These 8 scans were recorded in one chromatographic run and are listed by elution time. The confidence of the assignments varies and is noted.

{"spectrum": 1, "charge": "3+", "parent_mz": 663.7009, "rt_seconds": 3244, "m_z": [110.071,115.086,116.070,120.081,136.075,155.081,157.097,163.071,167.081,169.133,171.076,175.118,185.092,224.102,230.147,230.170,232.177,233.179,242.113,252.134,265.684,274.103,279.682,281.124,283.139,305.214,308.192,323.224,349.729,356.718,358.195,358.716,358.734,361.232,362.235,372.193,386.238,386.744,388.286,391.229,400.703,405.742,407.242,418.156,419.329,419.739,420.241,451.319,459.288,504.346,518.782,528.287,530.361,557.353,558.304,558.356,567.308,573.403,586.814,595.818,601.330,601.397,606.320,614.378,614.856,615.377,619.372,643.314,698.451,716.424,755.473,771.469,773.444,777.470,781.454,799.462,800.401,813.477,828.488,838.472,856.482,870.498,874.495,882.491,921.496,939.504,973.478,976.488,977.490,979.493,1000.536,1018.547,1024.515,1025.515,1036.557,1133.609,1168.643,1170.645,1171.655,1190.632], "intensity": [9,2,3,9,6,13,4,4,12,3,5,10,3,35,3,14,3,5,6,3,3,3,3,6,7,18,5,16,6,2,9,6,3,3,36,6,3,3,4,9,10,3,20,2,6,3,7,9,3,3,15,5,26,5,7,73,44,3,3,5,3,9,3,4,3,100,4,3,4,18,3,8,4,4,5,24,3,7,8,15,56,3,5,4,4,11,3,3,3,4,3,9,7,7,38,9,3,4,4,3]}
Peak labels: 451.319 y1; 518.782 y7++; 362.235 b1; 459.288 b2; 558.356 b3; 615.377 b4; 882.491 b7; 530.361 a3; 242.113 int. P[+15.9949]GA; 305.214 tag ion
Match: [+304.2071]-GPVGPP[+15.9949]GAP[+15.9949]GRDGSK[+304.2071]
Match confidence: 0.40
Could also be: none close
Precursor neutral mass: 1988.081 Da

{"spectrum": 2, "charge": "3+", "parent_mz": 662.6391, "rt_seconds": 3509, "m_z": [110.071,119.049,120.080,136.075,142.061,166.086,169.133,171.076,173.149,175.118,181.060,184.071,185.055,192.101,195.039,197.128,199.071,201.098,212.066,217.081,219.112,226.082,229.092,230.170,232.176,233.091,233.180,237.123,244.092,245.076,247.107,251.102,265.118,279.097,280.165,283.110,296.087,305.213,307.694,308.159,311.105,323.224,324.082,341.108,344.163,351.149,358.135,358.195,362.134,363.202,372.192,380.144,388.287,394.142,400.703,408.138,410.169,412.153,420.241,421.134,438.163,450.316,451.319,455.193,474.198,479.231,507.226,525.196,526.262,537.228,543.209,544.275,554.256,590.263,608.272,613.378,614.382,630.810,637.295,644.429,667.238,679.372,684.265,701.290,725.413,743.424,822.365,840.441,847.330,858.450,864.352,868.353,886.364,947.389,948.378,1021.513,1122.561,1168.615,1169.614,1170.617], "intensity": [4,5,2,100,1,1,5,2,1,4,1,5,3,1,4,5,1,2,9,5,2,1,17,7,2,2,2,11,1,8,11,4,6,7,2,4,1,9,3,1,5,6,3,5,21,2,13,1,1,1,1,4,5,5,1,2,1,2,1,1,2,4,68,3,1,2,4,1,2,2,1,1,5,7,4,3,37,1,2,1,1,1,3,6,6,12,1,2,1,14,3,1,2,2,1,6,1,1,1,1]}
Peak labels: 451.319 y1; 614.382 y2; 307.694 y2++; 743.424 y3; 858.450 y4; 1021.513 y5; 1122.561 y6; 229.092 b2; 358.135 b3; 554.256 b5; 701.290 b6; 864.352 b7; 725.413 y3-H2O; 840.441 y4-H2O; 212.066 b2-NH3; 341.108 b3-NH3; 438.163 b4-NH3; 537.228 b5-NH3; 637.295 b6-CH4SO; 684.265 b6-NH3; 847.330 b7-NH3; 947.389 b8-H2O; 948.378 b8-NH3; 201.098 a2; 526.262 a5; 169.133 int. PV-CO; 197.128 int. PV; 217.081 int. DE-CO; 226.082 int. NE-H2O; 237.123 int. YT-CO; 244.092 int. NE; 245.076 int. DE; 247.107 int. YT-H2O; 251.102 int. YD-CO; 265.118 int. YT; 279.097 int. YD; 283.110 int. M[+15.9949]Y-CO; 311.105 int. M[+15.9949]Y; 344.163 int. PVM[+15.9949]; 362.134 int. TYD-H2O; 380.144 int. TYD; 394.142 int. M[+15.9949]YT-H2O; 408.138 int. YDE; 412.153 int. M[+15.9949]YT; 507.226 int. PVM[+15.9949]Y; 543.209 int. YTYD; 608.272 int. PVM[+15.9949]YT; 136.075 immonium Y; 305.213 tag ion
Match: NNEPVM[+15.9949]YTYDEYK[+304.2071]
Match confidence: 0.99
Could also be: none close
Elemental formula: C82[13C]7H129N17[15N]2O30S; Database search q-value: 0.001; Precursor neutral mass: 1984.895 Da

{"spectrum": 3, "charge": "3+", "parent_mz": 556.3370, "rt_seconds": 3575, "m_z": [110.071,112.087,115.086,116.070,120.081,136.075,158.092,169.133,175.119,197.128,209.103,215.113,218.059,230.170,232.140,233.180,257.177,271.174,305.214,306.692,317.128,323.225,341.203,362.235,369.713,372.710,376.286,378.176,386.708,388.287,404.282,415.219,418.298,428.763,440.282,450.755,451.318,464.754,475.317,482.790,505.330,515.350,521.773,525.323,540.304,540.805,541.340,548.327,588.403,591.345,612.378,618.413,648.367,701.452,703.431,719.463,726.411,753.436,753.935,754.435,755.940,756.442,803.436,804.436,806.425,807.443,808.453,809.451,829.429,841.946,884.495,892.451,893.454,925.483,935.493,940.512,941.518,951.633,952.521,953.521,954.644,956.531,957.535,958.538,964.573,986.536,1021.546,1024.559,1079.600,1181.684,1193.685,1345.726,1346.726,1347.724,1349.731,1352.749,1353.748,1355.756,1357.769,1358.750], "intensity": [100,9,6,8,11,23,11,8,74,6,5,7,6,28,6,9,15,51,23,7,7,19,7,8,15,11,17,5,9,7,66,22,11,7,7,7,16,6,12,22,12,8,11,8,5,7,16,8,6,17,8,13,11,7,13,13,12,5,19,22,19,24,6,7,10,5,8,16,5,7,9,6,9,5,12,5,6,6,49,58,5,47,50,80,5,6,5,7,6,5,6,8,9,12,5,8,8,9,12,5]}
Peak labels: 175.119 y1; 964.573 y5; 482.790 y5++; 1079.600 y6; 540.304 y6++; 362.235 b1; 475.317 b2; 588.403 b3; 703.431 b4; 158.092 y1-NH3; 112.087 immonium R-NH3; 305.214 tag ion; 540.805 y6++ isotope
Match: [+304.2071]-GILN[+0.9840]EIK[+304.2071]DR
Match confidence: 0.45
Could also be: none close
Precursor neutral mass: 1665.989 Da

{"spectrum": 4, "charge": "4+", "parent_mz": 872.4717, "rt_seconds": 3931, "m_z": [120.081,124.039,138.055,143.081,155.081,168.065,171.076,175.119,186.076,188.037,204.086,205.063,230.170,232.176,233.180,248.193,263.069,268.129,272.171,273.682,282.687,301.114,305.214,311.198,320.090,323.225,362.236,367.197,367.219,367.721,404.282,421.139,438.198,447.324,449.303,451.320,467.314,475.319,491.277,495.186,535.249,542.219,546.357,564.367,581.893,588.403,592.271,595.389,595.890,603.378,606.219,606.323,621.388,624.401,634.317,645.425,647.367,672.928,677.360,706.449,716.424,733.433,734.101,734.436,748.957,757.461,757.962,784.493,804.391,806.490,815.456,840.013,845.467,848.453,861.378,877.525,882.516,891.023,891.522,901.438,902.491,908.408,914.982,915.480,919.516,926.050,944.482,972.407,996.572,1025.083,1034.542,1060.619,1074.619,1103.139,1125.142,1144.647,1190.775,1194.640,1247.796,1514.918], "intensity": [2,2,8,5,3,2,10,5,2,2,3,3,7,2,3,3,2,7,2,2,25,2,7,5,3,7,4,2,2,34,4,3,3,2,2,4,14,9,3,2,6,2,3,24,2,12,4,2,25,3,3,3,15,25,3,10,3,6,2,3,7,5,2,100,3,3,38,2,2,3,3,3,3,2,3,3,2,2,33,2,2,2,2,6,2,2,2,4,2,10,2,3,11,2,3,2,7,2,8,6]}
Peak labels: 451.320 y1; 564.367 y2; 282.687 y2++; 621.388 y3; 311.198 y3++; 734.436 y4; 367.721 y4++; 919.516 y6; 1034.542 y7; 362.236 b1; 475.319 b2; 588.403 b3; 645.425 b4; 1190.775 b6; 595.890 b6++; 1247.796 b7; 624.401 b7++; 672.928 b8++; 1514.918 b10; 757.962 b10++; 806.490 b11++; 891.522 b13++; 996.572 b15++; 1025.083 b16++; 1074.619 b17++; 1125.142 b18++; 546.357 y2-H2O; 603.378 y3-H2O; 716.424 y4-H2O; 845.467 y5-NH3; 902.491 y6-NH3; 748.957 b10-H2O++; 882.516 b13-H2O++; 1144.647 b19-H2O++; 447.324 a2; 143.081 int. GP[+15.9949]-CO; 155.081 int. GP; 171.076 int. GP[+15.9949]; 205.063 int. GM[+15.9949]; 263.069 int. M[+15.9949]D; 268.129 int. GPP[+15.9949]; 301.114 int. DGQ; 320.090 int. GM[+15.9949]D; 367.197 int. PP[+15.9949]GV; 421.139 int. TGM[+15.9949]D; 438.198 int. P[+15.9949]GPP[+15.9949]G; 535.249 int. PP[+15.9949]GPP[+15.9949]G; 305.214 tag ion
Match: [+304.2071]-GLLGP[+15.9949]K[+304.2071]GPP[+15.9949]GPP[+15.9949]GPP[+15.9949]GVTGM[+15.9949]DGQP[+15.9949]GP[+15.9949]K[+304.2071]
Match confidence: 0.70
Could also be: none close
Precursor neutral mass: 3485.858 Da

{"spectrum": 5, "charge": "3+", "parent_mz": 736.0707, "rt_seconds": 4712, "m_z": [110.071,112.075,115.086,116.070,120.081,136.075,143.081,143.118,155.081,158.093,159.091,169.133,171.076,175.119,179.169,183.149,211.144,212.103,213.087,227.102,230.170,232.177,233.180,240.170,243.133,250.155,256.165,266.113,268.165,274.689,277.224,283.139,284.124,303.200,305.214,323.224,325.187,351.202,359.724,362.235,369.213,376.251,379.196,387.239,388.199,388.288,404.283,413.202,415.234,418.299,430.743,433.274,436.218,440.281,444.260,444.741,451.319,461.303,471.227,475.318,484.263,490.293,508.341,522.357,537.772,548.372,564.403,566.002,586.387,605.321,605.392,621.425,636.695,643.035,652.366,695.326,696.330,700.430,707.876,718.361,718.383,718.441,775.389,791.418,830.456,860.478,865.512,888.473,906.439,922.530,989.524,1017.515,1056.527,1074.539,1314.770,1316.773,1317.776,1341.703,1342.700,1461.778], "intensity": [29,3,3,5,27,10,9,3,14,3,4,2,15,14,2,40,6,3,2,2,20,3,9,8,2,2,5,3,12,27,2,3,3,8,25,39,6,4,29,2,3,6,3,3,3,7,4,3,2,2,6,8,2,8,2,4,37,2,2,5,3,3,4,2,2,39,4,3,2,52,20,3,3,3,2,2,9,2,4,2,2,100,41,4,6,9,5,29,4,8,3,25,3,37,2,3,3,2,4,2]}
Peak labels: 451.319 y1; 548.372 y2; 274.689 y2++; 605.392 y3; 303.200 y3++; 718.441 y4; 359.724 y4++; 865.512 y5; 922.530 y6; 433.274 b1; 490.293 b2; 605.321 b3; 718.361 b4; 775.389 b5; 888.473 b6; 1017.515 b7; 1074.539 b8; 1341.703 b11; 700.430 y4-H2O; 1056.527 b8-H2O; 860.478 a6; 989.524 a7; 143.081 int. P[+15.9949]G-CO; 155.081 int. GP; 171.076 int. P[+15.9949]G; 183.149 int. PI-CO; 211.144 int. PI; 243.133 int. IE; 266.113 int. EGP-H2O; 268.165 int. GPI; 284.124 int. EGP; 325.187 int. GPIG; 413.202 int. P[+15.9949]GIE; 415.234 int. PIGF; 120.081 immonium F; 305.214 tag ion
Match: [+304.2071]-QGDP[+15.9949]GIEGPIGFP[+15.9949]GPK[+304.2071]
Match confidence: 0.90
Could also be: none close
Elemental formula: C87[13C]14H158N20[15N]4O30; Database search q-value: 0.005; Precursor neutral mass: 2205.190 Da

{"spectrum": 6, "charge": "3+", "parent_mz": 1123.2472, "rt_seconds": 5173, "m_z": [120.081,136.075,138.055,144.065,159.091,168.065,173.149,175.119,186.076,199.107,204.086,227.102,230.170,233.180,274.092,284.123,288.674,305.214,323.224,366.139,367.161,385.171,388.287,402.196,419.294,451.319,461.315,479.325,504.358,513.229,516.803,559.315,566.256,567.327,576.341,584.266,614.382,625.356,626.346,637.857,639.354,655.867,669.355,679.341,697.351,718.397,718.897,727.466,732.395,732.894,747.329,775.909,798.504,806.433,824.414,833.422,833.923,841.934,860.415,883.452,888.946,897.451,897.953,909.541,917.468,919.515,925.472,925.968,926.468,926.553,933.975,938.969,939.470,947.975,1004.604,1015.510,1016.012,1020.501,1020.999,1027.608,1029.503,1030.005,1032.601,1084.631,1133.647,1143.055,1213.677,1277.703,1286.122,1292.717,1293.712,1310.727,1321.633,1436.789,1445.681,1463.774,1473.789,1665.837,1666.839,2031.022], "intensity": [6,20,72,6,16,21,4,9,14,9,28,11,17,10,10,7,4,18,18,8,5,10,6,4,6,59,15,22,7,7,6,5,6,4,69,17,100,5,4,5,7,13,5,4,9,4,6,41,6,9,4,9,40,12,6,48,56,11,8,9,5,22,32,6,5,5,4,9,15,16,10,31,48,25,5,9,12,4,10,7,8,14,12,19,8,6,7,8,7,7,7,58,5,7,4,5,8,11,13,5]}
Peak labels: 451.319 y1; 614.382 y2; 727.466 y3; 798.504 y4; 926.553 y5; 1027.608 y6; 1084.631 y7; 1213.677 y8; 1310.727 y9; 655.867 y9++; 1473.789 y10; 461.315 b1; 576.341 b2; 288.674 b2++; 806.433 b4; 919.515 b5; 1032.601 b6; 516.803 b6++; 1133.647 b7; 567.327 b7++; 1277.703 b9; 639.354 b9++; 1463.774 b10; 732.395 b10++; 775.909 b11++; 1665.837 b12; 833.422 b12++; 897.451 b13++; 947.975 b14++; 1029.503 b15++; 909.541 y5-NH3; 1292.717 y9-H2O; 559.315 b2-NH3; 824.414 b12-H2O++; 888.946 b13-NH3++; 938.969 b14-H2O++; 939.470 b14-NH3++; 1020.501 b15-H2O++; 1020.999 b15-NH3++; 1004.604 a6; 199.107 int. PE-CO; 227.102 int. PE; 284.123 int. PEG; 385.171 int. PEGT; 513.229 int. PEGTQ; 584.266 int. PEGTQA; 136.075 immonium Y; 159.091 immonium W; 305.214 tag ion; 732.894 b10++ isotope; 833.923 b12++ isotope; 897.953 b13++ isotope; 1030.005 b15++ isotope; 1293.712 y9-H2O isotope; 1666.839 b12 isotope
Match: [+304.2071]-RN[+0.9840]TEILTGSWSDQTYPEGTQAIYK[+304.2071]
Match confidence: 0.99
Could also be: none close
Elemental formula: C137[13C]14H233N33[15N]4O49; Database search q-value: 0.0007; Precursor neutral mass: 3366.720 Da

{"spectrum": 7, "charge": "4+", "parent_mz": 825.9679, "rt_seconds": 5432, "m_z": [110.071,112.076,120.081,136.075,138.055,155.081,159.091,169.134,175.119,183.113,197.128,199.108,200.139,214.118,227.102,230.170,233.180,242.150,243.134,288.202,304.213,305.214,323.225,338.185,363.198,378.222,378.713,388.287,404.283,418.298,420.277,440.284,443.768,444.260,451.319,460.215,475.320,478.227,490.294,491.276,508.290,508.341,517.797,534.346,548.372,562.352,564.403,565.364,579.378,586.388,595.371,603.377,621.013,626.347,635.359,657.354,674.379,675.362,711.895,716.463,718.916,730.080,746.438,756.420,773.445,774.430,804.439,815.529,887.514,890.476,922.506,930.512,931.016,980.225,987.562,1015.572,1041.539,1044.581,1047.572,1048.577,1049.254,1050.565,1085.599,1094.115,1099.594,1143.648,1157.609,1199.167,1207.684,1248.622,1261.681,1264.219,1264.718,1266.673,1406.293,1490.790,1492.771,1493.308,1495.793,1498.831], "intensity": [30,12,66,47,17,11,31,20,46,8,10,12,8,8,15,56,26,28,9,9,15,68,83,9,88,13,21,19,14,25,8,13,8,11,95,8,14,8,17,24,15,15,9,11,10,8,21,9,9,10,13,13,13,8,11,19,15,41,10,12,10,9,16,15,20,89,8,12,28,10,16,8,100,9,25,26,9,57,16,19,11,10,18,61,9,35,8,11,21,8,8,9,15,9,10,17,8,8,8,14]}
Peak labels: 175.119 y1; 363.198 y3; 478.227 y4; 1266.673 y8; 711.895 y9++; 931.016 y13++; 621.013 y13+++; 987.562 y14++; 1044.581 y15++; 1094.115 y16++; 1143.648 y17++; 1207.684 y18++; 1264.219 y19++; 491.276 b2; 675.362 b4; 774.430 b5; 887.514 b6; 1015.572 b7; 980.225 b21+++; 460.215 y4-H2O; 922.506 y13-NH3++; 1085.599 y16-NH3++; 1199.167 y18-NH3++; 657.354 b4-H2O; 756.420 b5-H2O; 746.438 a5; 440.284 int. VLQV; 305.214 tag ion; 1264.718 y19++ isotope
Match: [+304.2071]-GQ[+0.9840]PSVLQVVNLPIVERPVC[+57.0215]K[+304.2071]DSTR
Match confidence: 0.90
Could also be: none close
Elemental formula: C132[13C]14H248N36[15N]4O43S; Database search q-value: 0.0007; Precursor neutral mass: 3299.842 Da

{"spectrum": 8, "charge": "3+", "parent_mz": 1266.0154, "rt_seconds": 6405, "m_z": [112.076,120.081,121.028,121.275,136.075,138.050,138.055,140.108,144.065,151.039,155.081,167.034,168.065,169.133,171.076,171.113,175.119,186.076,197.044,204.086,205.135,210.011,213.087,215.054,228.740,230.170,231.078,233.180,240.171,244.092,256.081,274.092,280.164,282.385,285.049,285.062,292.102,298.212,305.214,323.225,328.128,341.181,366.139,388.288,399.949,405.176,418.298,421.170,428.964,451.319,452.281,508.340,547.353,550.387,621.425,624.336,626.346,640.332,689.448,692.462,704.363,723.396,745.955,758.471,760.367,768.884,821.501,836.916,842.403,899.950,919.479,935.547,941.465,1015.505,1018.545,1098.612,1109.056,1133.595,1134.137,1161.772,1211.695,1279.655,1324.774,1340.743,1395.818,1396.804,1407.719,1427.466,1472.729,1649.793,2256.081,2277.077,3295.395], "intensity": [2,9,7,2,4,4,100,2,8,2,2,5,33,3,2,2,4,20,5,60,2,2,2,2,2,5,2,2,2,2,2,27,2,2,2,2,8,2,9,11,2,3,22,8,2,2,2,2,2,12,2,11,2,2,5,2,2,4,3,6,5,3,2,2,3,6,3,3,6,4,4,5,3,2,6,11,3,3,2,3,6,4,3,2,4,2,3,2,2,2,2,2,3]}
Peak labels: 508.340 y2; 621.425 y3; 692.462 y4; 821.501 y5; 935.547 y6; 1098.612 y7; 1211.695 y8; 1324.774 y9; 1395.818 y10; 547.353 b2; 919.479 b5; 1018.545 b6; 1279.655 b8; 640.332 b8++; 1407.719 b9; 704.363 b9++; 768.884 b10++; 899.950 b12++; 1109.056 b16++; 745.955 y11-H2O++; 760.367 b10-NH3++; 941.465 b13-H2O++; 298.212 int. LAL; 405.176 int. FQE; 421.170 int. QEY; 120.081 immonium F; 136.075 immonium Y; 305.214 tag ion
Match: NK[+304.2071]DQEVNFQEYVTFLGALALIYNEALK[+304.2071]G
Match confidence: 0.99
Could also be: none close
Elemental formula: C162[13C]14H273N37[15N]4O51; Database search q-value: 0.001; Precursor neutral mass: 3795.024 Da

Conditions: The sample derives from Homo sapiens. The proteins underwent trypsin digestion. The peptide ions were fragmented by HCD; the mass spectrometer was Orbitrap Exploris 480.